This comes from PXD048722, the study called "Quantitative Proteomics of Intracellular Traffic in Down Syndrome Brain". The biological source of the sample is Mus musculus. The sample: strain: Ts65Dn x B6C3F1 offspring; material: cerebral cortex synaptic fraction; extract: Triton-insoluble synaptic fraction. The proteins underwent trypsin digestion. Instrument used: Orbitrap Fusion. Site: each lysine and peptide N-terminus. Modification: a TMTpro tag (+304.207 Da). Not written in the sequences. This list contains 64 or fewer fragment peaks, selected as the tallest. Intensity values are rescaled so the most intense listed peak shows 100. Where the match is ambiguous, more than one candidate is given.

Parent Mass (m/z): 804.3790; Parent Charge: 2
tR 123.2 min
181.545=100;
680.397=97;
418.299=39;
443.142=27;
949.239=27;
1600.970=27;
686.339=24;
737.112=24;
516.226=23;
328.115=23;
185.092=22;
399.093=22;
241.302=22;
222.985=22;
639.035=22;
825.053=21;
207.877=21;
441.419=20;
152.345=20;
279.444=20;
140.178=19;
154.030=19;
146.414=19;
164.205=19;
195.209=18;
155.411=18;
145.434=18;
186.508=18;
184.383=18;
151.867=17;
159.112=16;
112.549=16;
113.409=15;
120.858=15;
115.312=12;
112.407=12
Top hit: IFDPQNPDDNE - uncertain
Measured neutral mass: 1606.743 Da
Peak assignments:
181.545=100 (?);
680.397=97 (b3);
418.299=39 (b1);
443.142=27 (?);
949.239=27 (?);
1600.970=27 (?);
686.339=24 (?);
737.112=24 (?);
516.226=23 (?);
328.115=23 (?);
185.092=22 (?);
399.093=22 (?);
241.302=22 (?);
222.985=22 (?);
639.035=22 (?);
825.053=21 (?);
207.877=21 (?);
441.419=20 (?);
152.345=20 (?);
279.444=20 (?);
140.178=19 (?);
154.030=19 (?);
146.414=19 (?);
164.205=19 (?);
195.209=18 (?);
155.411=18 (?);
145.434=18 (?);
186.508=18 (?);
184.383=18 (?);
151.867=17 (?);
159.112=16 (?);
112.549=16 (?);
113.409=15 (?);
120.858=15 (?);
115.312=12 (?);
112.407=12 (?)